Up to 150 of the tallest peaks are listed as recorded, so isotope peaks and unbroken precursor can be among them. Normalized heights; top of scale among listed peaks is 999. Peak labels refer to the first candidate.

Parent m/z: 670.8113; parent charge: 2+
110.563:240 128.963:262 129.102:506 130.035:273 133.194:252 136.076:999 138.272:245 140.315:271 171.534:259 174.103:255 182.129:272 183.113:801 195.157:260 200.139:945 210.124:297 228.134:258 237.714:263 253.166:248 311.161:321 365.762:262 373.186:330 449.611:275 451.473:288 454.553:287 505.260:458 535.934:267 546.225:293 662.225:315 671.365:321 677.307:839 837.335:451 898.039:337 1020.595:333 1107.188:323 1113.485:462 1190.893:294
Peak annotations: y5 505.260, y7 +GN[Deamidated] 677.307, y8 +C[Carbamidomethyl] 837.335, y10 +YL 1113.485, b2 +QV 228.134, y1-H2O 129.102, b2-H2O 210.124, b3-H2O 373.186, a2 200.139, imm. Y 136.076
What it could be: {"QVYLC[Carbamidomethyl]GN[Deamidated]SAEAK": "probable"}
Modifications: carbamidomethylation on C5 and deamidation on N7 | Molecular formula: C56H89N15O21S | Backbone bonds with an ion: 4 of 11 | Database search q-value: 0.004 | From protein: STEAP family member 4 (STEAP4, A0A671TTR3) | Location: 165-176 | Precursor neutral mass: 1339.608 Da | Order not fixed by the main ion series: Q1-V2, Y3-L4, G6-N7, S8-K12

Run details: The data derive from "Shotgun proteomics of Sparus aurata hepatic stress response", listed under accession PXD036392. The specimen is from Sparus aurata. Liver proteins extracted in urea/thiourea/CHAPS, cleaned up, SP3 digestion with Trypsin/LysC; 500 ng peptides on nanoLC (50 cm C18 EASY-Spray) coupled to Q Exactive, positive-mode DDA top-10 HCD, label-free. Sample details: material: liver; trial: net handling; time: 45 days. Proteolysis: trypsin. Spectra were acquired on Q Exactive.